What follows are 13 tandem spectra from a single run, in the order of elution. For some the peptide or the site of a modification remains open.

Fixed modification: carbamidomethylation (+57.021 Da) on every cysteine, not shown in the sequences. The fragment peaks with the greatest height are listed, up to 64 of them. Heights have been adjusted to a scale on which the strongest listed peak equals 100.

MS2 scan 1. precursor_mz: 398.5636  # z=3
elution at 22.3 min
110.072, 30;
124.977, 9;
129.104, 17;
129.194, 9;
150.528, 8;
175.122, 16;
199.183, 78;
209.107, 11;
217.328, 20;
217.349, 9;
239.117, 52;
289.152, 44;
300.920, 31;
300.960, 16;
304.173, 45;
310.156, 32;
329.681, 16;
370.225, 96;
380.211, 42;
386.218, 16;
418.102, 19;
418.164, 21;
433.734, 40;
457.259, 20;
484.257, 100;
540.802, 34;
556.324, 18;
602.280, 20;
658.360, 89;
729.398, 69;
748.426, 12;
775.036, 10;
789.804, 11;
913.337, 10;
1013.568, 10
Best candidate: LITHAPEKER, probability 95%
Share of listed intensity explained: 53% | Bonds covered: 6 of 9
Matched peaks:
110.072 immonium H
175.122 y(1)+
199.183 a(2)+
209.107 int(HA)
239.117 int(TH)
310.156 int(THA)
329.681 y(5)++
433.734 y(7)++
484.257 y(8)++
540.802 y(9)++
658.360 y(5)+
729.398 y(6)+

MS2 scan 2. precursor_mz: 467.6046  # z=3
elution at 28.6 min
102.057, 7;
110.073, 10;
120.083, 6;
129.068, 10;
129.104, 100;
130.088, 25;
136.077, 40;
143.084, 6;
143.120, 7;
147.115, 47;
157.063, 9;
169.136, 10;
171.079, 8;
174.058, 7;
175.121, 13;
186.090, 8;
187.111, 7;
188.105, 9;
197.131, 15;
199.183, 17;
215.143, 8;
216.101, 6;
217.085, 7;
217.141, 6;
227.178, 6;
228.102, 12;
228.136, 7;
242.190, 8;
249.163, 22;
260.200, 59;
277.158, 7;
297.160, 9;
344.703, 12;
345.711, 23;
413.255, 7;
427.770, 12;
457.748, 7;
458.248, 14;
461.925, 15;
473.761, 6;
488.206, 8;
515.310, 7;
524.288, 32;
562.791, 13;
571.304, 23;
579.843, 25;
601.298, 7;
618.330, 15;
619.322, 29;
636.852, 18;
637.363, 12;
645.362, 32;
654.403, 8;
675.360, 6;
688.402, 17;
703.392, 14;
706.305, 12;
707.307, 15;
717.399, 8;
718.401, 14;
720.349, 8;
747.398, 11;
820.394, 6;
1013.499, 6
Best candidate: KANVQIKDEDLK, probability 90%
Share of listed intensity explained: 41% | Bonds covered: 5 of 11
Matched peaks:
102.057 immonium E
129.104 y(1)-H2O+
130.088 y(1)-NH3+
147.115 y(1)+
242.190 y(2)-H2O+
260.200 y(2)+
297.160 b(3)-NH3+
413.255 b(4)+
461.925 parent-NH3+++
488.206 int(KDED)
524.288 b(5)-NH3+
562.791 b(10)-NH3++
571.304 b(10)++
636.852 y(11)++
654.403 b(6)+
747.398 y(6)+

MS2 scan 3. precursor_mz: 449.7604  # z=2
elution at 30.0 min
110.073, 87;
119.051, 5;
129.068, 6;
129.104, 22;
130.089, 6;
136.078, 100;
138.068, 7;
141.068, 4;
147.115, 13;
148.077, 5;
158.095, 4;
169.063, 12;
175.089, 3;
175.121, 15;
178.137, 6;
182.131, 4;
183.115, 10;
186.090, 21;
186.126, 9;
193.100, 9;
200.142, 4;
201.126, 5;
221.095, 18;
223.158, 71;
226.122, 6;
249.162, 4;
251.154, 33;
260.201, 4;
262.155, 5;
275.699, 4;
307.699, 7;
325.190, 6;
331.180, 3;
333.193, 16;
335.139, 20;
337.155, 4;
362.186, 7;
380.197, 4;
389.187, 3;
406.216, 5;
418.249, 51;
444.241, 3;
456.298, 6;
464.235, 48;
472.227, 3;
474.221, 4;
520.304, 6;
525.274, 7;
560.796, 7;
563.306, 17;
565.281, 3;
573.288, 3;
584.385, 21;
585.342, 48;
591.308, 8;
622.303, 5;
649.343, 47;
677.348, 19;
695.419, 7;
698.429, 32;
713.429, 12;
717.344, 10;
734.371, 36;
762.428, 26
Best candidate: GQEPQVIK, probability 90%
Share of listed intensity explained: 12% | Bonds covered: 4 of 7
Matched peaks:
129.104 y(1)-H2O+
130.089 y(1)-NH3+
147.115 y(1)+
158.095 a(2)+
169.063 b(2)-NH3+
186.090 b(2)+
260.201 y(2)+
584.385 y(5)+
695.419 y(6)-H2O+
713.429 y(6)+

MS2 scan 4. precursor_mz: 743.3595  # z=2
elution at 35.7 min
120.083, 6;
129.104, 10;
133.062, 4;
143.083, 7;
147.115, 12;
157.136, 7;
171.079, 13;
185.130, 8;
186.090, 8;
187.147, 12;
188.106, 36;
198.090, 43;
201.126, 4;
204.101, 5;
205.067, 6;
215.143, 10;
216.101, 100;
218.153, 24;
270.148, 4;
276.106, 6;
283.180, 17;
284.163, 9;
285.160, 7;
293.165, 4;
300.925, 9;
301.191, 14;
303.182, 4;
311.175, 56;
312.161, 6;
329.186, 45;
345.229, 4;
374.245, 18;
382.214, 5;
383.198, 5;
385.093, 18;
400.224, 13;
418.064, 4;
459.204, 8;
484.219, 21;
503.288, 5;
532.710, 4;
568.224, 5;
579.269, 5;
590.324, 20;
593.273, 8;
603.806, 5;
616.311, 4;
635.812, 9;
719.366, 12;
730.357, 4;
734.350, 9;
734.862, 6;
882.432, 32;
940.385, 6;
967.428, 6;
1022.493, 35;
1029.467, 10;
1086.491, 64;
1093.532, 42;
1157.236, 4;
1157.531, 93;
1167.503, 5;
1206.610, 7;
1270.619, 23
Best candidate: unassigned

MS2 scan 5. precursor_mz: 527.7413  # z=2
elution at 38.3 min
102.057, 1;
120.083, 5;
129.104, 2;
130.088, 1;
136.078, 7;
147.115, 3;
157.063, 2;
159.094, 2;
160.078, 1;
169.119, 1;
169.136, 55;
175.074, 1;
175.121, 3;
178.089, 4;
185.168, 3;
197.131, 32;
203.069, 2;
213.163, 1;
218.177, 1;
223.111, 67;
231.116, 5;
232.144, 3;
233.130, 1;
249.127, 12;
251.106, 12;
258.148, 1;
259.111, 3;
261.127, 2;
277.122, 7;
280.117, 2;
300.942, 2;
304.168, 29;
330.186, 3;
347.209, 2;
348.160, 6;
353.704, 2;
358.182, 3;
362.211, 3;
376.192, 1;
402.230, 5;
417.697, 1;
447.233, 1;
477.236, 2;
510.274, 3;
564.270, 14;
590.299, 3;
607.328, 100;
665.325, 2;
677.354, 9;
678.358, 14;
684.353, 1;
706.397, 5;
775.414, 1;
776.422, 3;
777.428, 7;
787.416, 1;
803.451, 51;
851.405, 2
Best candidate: no confident match

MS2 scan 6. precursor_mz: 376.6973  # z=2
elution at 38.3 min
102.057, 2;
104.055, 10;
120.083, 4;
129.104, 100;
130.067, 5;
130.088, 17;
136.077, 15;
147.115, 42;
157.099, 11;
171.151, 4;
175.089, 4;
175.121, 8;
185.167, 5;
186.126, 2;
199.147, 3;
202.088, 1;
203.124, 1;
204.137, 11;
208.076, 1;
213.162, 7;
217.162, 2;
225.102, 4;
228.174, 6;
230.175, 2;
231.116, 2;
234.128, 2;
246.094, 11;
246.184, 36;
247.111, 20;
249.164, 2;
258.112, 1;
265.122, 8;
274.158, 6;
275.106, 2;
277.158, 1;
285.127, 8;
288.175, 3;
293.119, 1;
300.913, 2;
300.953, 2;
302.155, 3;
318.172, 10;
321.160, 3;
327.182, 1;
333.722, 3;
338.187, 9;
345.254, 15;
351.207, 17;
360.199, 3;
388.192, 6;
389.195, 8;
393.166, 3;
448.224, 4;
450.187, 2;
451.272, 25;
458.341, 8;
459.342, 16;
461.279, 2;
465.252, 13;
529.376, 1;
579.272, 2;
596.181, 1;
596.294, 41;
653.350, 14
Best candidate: GVMNFGK, probability 85%
Share of listed intensity explained: 49% | Bonds covered: 5 of 6
Matched peaks:
104.055 immonium M
120.083 immonium F
129.104 a(2)+
130.088 y(1)-NH3+
147.115 y(1)+
157.099 b(2)+
186.126 y(2)-H2O+
204.137 y(2)+
246.094 int(MN)
351.207 y(3)+
393.166 int(MNF)
448.224 y(4)-NH3+
450.187 int(MNFG)
465.252 y(4)+
579.272 y(5)-NH3+
596.294 y(5)+

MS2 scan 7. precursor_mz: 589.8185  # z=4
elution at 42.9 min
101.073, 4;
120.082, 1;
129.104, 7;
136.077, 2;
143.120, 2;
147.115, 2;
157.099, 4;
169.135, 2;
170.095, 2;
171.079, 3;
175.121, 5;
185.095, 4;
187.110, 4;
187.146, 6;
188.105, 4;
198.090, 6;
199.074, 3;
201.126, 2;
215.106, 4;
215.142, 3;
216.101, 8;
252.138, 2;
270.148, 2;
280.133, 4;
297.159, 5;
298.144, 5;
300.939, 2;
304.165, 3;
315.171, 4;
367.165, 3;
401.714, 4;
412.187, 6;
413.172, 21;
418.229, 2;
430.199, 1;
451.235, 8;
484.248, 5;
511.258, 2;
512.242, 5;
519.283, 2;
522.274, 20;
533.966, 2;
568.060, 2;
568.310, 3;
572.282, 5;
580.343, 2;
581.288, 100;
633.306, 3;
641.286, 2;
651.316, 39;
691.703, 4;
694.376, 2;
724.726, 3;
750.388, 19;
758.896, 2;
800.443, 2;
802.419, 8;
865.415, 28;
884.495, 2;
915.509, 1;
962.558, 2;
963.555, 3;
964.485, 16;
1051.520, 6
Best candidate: SPVSQNKVESGAEKLPWTVGDK, probability 90%
Share of listed intensity explained: 16% | Bonds covered: 9 of 21
Matched peaks:
101.073 immonium Q
129.104 y(1)-H2O+
147.115 y(1)+
157.099 a(2)+
185.095 b(2)+
401.714 y(7)++
519.283 y(5)+
568.060 y(21)++++
568.310 y(21)++++ isotope
691.703 y(19)+++
694.376 y(13)++
724.726 y(20)+++
750.388 y(14)-NH3++
758.896 y(14)++
802.419 y(7)+
915.509 y(8)+
Likely also present: QSVDVEAFER (2+, m/z 590.29): y(1)+ 175.121, b(2)+ 216.101, y(2)+ 304.165, b(3)+ 315.171, b(4)+ 430.199, y(3)+ 451.235, y(4)+ 522.274, y(5)+ 651.316, y(7)+ 865.415, y(8)+ 964.485, y(9)+ 1051.520

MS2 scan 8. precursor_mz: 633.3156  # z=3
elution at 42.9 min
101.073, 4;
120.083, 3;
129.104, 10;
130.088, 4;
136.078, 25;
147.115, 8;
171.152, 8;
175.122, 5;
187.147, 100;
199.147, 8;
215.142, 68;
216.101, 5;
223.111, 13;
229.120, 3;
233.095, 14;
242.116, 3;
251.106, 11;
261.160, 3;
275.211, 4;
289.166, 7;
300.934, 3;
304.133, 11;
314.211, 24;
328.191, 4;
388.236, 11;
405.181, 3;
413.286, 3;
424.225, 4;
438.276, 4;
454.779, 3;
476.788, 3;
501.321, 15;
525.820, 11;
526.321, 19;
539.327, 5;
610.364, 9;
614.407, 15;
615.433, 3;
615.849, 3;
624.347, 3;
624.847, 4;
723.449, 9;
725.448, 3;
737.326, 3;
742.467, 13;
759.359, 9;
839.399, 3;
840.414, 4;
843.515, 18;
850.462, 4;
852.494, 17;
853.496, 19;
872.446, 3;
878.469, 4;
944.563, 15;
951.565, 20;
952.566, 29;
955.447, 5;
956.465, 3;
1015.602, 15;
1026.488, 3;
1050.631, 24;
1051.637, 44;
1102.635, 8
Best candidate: DKLTDADIADSDTLYNK, probability 90%
Share of listed intensity explained: 11% | Bonds covered: 7 of 16
Matched peaks:
129.104 y(1)-H2O+
130.088 y(1)-NH3+
136.078 immonium Y
147.115 y(1)+
261.160 y(2)+
424.225 y(3)+
759.359 b(7)+
840.414 y(7)+
872.446 b(8)+
955.447 y(8)+
1026.488 y(9)+
Likely also present: TIVVEIATYKK (2+, m/z 632.89): b(2)+ 215.142, y(2)+ 275.211, b(3)+ 314.211, y(3)+ 438.276, y(4)+ 539.327, y(5)+ 610.364, y(6)+ 723.449, y(7)+ 852.494, y(8)+ 951.565, y(9)+ 1050.631

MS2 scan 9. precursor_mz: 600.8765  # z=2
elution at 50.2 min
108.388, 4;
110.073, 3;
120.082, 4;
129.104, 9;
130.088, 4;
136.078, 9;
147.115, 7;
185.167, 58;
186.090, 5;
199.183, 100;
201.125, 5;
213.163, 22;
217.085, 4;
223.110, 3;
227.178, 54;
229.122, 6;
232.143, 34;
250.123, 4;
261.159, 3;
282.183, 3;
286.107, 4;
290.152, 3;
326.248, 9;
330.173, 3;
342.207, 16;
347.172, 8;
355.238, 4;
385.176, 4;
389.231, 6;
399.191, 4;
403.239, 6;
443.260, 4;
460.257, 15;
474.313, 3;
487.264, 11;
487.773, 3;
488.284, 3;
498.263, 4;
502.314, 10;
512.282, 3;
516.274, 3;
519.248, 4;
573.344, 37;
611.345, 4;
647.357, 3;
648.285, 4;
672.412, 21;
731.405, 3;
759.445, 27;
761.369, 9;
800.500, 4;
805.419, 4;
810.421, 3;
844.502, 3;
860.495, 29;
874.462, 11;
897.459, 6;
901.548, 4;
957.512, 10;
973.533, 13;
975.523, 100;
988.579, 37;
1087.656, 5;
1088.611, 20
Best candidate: IVSTNLAILEK, probability 80%
Matched peaks:
129.104 y(1)-H2O+
130.088 y(1)-NH3+
147.115 y(1)+
185.167 a(2)+
213.163 b(2)+
282.183 b(3)-H2O+
498.263 b(5)-NH3+
611.345 b(6)-NH3+
800.500 y(7)+
901.548 y(8)+
988.579 y(9)+
1087.656 y(10)+
Likely also present: FKESLAEVSYNTWVK (3+, m/z 600.98): y(5)+ 647.357, b(7)+ 805.419, y(6)+ 810.421, y(7)+ 897.459

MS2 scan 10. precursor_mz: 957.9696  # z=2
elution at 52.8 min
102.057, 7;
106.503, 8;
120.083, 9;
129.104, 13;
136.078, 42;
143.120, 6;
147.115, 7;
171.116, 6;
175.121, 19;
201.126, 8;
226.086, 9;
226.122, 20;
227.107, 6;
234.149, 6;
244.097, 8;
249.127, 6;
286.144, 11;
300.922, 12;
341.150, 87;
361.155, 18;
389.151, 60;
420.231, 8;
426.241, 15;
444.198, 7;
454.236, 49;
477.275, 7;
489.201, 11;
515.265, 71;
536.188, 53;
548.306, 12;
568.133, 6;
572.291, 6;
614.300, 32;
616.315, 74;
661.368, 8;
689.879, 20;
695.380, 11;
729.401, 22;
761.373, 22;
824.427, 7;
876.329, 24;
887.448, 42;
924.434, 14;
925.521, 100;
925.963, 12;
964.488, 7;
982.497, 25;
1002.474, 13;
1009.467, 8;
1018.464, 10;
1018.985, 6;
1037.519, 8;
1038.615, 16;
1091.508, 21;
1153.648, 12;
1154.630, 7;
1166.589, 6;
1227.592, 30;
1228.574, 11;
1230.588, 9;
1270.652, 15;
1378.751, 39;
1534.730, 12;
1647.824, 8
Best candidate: unknown

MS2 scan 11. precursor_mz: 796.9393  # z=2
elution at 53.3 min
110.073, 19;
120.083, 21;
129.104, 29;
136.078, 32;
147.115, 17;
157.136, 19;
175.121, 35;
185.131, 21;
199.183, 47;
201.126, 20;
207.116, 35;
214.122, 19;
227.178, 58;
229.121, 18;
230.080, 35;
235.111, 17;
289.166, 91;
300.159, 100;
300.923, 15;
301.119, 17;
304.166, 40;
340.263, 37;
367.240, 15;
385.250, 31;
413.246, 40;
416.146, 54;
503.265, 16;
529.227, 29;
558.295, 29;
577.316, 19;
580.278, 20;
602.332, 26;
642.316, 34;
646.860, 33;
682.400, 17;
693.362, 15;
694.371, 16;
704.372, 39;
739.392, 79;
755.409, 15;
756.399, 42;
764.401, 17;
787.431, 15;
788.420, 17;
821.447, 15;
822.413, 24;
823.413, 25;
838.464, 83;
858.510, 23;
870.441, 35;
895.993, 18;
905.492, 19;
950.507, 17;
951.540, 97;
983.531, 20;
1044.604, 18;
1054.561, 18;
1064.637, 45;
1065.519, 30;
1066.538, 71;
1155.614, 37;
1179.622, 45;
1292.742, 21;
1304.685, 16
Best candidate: NDADLLIVHVVDNR, probability 90%
Share of listed intensity explained: 46% | Bonds covered: 11 of 13
Matched peaks:
110.073 immonium H
175.121 y(1)+
230.080 b(2)+
289.166 y(2)+
300.159 int(ADL)
301.119 b(3)+
340.263 int(LLI)
413.246 int(ADLL)
416.146 b(4)+
503.265 y(4)+
529.227 b(5)+
602.332 y(5)+
642.316 b(6)+
682.400 y(12)++
739.392 y(6)+
755.409 b(7)+
788.420 parent-NH3++
821.447 y(7)-NH3+
838.464 y(7)+
951.540 y(8)+
1064.637 y(9)+
1292.742 y(11)+
1304.685 b(12)+

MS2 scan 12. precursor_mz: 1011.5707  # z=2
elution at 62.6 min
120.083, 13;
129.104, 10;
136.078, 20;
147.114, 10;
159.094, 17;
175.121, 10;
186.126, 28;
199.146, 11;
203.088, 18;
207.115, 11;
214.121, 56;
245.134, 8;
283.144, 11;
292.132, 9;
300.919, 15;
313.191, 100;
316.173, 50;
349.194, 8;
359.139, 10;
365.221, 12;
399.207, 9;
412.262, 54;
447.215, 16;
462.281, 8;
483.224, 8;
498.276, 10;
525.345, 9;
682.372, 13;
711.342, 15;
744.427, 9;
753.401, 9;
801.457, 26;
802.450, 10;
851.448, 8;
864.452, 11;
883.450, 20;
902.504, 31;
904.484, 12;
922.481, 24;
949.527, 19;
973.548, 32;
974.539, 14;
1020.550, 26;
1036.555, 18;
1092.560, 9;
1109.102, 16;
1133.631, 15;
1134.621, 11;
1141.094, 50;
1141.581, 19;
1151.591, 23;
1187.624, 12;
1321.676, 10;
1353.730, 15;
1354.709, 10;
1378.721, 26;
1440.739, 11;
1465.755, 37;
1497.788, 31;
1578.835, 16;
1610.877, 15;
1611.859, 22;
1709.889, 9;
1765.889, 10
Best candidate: NVVVIGSGYIGVEAAEVFAK, probability 90%
Share of listed intensity explained: 36% | Bonds covered: 11 of 19
Matched peaks:
120.083 immonium F
129.104 y(1)-H2O+
136.078 immonium Y
147.114 y(1)+
186.126 a(2)+
214.121 b(2)+
313.191 b(3)+
365.221 y(3)+
412.262 b(4)+
525.345 b(5)+
864.452 y(8)+
1020.550 y(10)+
1133.631 y(11)+
1353.730 y(13)+
1440.739 y(14)+
1497.788 y(15)+
1610.877 y(16)+

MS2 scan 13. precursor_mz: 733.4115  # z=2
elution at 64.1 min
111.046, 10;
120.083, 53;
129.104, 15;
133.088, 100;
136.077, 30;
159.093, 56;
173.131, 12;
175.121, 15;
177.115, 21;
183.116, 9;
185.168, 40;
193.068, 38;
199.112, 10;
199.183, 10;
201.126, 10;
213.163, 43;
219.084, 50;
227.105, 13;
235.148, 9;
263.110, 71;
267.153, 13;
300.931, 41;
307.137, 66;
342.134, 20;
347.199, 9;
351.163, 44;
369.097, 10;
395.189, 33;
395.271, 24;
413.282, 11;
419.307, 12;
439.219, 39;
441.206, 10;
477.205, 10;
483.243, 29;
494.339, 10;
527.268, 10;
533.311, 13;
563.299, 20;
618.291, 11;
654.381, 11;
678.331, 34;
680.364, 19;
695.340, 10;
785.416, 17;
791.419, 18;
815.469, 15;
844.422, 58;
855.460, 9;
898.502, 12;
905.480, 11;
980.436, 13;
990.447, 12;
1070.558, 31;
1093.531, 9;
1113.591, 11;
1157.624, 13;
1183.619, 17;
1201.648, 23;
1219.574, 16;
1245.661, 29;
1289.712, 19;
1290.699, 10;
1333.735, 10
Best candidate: unidentified

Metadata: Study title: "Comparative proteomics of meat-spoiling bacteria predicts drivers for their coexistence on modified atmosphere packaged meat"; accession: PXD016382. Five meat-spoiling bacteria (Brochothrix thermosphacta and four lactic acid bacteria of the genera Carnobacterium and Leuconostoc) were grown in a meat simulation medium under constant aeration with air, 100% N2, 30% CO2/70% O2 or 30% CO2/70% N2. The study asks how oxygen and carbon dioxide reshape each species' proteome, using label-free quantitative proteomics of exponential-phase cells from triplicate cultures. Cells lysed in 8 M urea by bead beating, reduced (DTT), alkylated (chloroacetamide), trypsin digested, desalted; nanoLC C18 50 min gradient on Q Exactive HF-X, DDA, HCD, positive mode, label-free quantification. Experimental condition: material: bacterial cells; medium: meat simulation medium; time: exponential growth phase. Proteolysis was carried out with trypsin. Spectra were recorded on Q Exactive HF-X using HCD fragmentation.